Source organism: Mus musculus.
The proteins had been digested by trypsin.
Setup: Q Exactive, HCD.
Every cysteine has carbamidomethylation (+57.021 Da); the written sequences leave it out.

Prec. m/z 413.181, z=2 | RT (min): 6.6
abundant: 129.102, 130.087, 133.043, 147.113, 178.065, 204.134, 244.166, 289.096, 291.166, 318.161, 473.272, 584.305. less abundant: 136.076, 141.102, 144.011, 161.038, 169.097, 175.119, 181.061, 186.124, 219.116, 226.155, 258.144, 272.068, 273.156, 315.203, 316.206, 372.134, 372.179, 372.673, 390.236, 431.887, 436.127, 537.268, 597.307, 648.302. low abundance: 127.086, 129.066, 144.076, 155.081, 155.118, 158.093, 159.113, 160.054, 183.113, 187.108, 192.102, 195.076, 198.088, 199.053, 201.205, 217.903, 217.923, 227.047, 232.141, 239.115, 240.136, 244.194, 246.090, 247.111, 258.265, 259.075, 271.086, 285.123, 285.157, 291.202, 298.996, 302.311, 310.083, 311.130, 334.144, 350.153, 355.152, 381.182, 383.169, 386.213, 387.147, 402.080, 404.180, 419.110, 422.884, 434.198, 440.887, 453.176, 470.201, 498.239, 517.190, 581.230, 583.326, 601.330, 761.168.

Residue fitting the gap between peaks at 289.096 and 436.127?
Subtraction gives 147.031, which matches the residue mass of methionine (M) with oxidation (147.035).

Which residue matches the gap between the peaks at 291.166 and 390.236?
Observed difference: 99.070. Matching residue: valine (V). Residue mass: 99.068.

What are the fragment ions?
147.113 y1 +K | 204.134 y2 +G | 291.166 y3 +S | 390.236 y4 +V | 537.268 y5 +M[+15.9949] | 289.096 b2 +CQ | 436.127 b3 +M[+15.9949] | 129.102 y1-H2O | 130.087 y1-NH3 | 186.124 y2-H2O | 187.108 y2-NH3 | 273.156 y3-H2O | 473.272 y5-CH4SO | 601.330 y6-CH4SO | 648.302 y6-NH3 | 271.086 b2-H2O | 272.068 b2-NH3 | 372.134 b3-CH4SO | 517.190 b4-H2O | 133.043 a1 | 381.182 precursor-CH4SO²⁺ | 404.180 precursor-H2O²⁺ | 334.144 int M[+15.9949]VS

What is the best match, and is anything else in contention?
CQM[+15.9949]VSGK
How sure: 0.99

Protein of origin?
Mucin-2 (Fcgbp, E9Q9C6), residues 39 to 45; it is shared, with other genes numbering 1.

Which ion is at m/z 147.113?
The peak at m/z 147.113 is assigned to y1, which represents the last residue (K), charge 1+.

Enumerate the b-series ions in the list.
b2 and b3.

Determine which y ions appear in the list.
y1, y2, y3, y4 and y5.